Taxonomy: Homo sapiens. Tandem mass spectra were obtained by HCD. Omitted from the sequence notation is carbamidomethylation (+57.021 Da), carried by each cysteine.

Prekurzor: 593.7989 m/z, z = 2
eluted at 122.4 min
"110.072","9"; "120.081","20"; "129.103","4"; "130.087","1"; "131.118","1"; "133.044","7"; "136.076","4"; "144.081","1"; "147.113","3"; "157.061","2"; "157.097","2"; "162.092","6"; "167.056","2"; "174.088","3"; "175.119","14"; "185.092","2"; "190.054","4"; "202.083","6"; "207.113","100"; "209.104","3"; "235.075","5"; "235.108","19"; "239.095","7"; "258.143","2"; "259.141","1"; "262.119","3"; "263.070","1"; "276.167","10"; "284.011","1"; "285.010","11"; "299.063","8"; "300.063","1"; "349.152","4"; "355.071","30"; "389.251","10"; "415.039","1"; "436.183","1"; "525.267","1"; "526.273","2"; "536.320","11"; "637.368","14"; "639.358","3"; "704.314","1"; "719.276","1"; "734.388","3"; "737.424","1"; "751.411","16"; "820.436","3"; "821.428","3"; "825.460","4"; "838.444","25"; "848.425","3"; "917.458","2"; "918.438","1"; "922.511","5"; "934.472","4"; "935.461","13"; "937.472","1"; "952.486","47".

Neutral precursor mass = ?
By the relation M = (m/z − 1.00728) × 2, M is 1185.583 Da.

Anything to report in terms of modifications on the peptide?
No, there is none to report.

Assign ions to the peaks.
175.12 -> y1, 276.17 -> y2, 389.25 -> y3, 536.32 -> y4, 637.37 -> y5, 751.41 -> y6, 838.44 -> y7, 952.49 -> y8, 235.11 -> b2, 349.15 -> b3, 436.18 -> b4, 259.14 -> y2-17, 734.39 -> y6-17, 820.44 -> y7-18, 934.47 -> y8-18, 935.46 -> y8-17, 207.11 -> a2, 174.09 -> int. NS-28, 202.08 -> int. NS, 262.12 -> int. FN, 120.08 -> imm(F)

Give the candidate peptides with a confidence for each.
1. SFNSNTFLTR (prob. 0.99)

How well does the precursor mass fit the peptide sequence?
The expected m/z is 593.7962, making the error +4.6 ppm.

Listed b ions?
b2, b3 and b4.

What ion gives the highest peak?
m/z 207.113, ion a2, the first 2 residues (SF), charge 1+, minus CO.